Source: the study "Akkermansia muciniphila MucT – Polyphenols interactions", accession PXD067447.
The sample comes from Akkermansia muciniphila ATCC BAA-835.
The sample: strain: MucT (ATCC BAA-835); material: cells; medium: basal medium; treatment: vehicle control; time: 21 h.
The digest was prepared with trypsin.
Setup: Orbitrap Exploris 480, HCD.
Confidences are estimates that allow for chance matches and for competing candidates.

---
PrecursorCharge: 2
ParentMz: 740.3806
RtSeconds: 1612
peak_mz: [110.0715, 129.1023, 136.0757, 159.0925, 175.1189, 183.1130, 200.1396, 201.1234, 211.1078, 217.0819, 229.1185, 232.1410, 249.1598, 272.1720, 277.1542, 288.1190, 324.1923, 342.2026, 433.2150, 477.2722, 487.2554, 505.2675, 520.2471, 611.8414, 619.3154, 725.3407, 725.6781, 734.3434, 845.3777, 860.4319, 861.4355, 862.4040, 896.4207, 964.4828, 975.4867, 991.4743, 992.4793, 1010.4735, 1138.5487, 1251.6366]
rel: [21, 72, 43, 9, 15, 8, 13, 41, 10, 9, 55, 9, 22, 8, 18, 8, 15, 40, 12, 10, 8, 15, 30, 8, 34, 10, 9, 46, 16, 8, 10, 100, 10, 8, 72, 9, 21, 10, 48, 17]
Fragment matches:
175.1189,y_1 +R
433.2150,y_4 +GNS
520.2471,y_5 +S
619.3154,y_6 +V
734.3434,y_7 +D
862.4040,y_8 +Q
975.4867,y_9 +I
1138.5487,y_10 +Y
1251.6366,y_11 +L
229.1185,b_2 +EV
342.2026,b_3 +L
505.2675,b_4 +Y
861.4355,b_7 +IQD
845.3777,y_8-17
211.1078,b_2-18
324.1923,b_3-18
487.2554,b_4-18
201.1234,a_2
477.2722,a_4
249.1598,int. LY-28
277.1542,int. LY
136.0757,immonium Y
Interpretation: EVLYIQDVSGNSR
Estimated probability: 0.99
Mods: none; Precursor error: +6.8 ppm; Bond coverage: 9 of 12; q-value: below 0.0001; Protein's organism: Akkermansia muciniphila; Residues whose order the peaks leave open: E1-V2, G10-S12